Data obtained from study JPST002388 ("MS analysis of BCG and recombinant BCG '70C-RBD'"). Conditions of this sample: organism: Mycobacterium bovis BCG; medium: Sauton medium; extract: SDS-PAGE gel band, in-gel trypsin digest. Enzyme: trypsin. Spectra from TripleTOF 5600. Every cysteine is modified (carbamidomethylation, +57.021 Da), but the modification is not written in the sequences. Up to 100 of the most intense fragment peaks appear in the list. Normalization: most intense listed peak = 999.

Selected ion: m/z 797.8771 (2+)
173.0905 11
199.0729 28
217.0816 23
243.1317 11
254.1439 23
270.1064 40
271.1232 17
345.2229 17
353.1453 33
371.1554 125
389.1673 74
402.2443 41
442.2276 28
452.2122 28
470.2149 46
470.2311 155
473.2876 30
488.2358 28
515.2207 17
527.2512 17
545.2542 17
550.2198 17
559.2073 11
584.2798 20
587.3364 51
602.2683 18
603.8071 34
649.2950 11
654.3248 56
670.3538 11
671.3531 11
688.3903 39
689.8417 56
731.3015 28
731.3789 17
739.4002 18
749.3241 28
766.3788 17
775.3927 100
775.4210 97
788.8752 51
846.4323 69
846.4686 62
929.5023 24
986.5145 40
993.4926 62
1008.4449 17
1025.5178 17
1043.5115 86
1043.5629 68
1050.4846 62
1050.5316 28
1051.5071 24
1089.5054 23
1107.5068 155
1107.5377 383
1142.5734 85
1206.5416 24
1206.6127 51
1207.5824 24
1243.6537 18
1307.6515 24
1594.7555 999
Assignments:
345.2229  y3 +GLR
402.2443  y4 +G
473.2876  y5 +A
587.3364  y6 +N
688.3903  y7 +T
775.3927  y8 +S
846.4323  y9 +A
993.4926  y10 +M[Oxidation]
1050.4846  y11 +G
1107.5068  y12 +G
1206.6127  y13 +V
603.8071  y13++
1307.6515  y14 +T
654.3248  y14++
689.8417  y15++ +A
217.0816  b2 +DT
389.1673  b4 +AT
488.2358  b5 +V
545.2542  b6 +G
602.2683  b7 +G
749.3241  b8 +M[Oxidation]
1008.4449  b11 +AST
670.3538  y7-H2O
671.3531  y7-NH3
986.5145  y11-CH4SO
1043.5115  y12-CH4SO
1089.5054  y12-H2O
1243.6537  y14-CH4SO
731.3789  y16-H2O++
199.0729  b2-H2O
270.1064  b3-H2O
371.1554  b4-H2O
470.2311  b5-H2O
527.2512  b6-H2O
584.2798  b7-H2O
731.3015  b8-H2O
788.8752  prec-H2O++
1594.7555  prec
173.0905  internal TA
Possible identities: {"DTATVGGM[Oxidation]ASTNAGGLR": "99%"}
Intensity explained: 71%
Backbone bonds with an ion: 13 of 16
Precursor neutral mass: 1593.740 Da
Order not shown by the fragments: D1-T2, G15-R17